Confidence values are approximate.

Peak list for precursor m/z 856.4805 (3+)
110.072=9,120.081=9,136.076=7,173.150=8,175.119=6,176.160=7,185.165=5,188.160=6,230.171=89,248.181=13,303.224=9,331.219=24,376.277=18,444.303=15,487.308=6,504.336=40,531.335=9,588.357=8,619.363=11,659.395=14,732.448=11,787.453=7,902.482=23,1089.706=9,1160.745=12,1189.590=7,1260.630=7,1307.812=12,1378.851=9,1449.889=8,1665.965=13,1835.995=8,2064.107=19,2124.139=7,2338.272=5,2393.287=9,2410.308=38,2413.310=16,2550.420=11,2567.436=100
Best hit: [+229.1629]-TLSGAQDSEAAFAK[+229.1629]LDQK[+229.1629]
Reliability: almost certain, 99%
Molecular formula: C104[13C]12H190N25[15N]3O36; Theoretical neutral mass: 2566.4211 Da; Bonds covered: 16 of 17; Neutral mass: 2566.420 Da
Explained peaks: 376.277 is y1, 504.336 is y2, 619.363 is y3, 732.448 is y4, 1089.706 is y5, 1160.745 is y6, 1307.812 is y7, 1378.851 is y8, 1449.889 is y9, 1665.965 is y11, 2124.139 is y16, 331.219 is b1, 444.303 is b2, 531.335 is b3, 588.357 is b4, 659.395 is b5, 787.453 is b6, 902.482 is b7, 1189.590 is b10, 1260.630 is b11, 1835.995 is b14, 2064.107 is b16, 487.308 is y2-NH3, 303.224 is a1, 2567.436 is precursor, 120.081 is immonium F, 230.171 is whole tag

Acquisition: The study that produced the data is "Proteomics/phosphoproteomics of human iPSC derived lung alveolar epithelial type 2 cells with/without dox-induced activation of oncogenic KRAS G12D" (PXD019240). The biological material was derived from Homo sapiens. The sample: strain: iPSC line with NKX2-1 GFP and SFTPC tdTomato reporters; material: iPSC-derived alveolar epithelial type 2 cells; genotype: doxycycline-inducible KRAS G12D in AAVS1; extract: whole proteome; tmt mix: doxycycline vs vehicle. Enzyme: trypsin. The mass spectrometer was Q Exactive HF-X. Processing: isotope clusters collapsed and converted to charge 1; other peaks left as measured.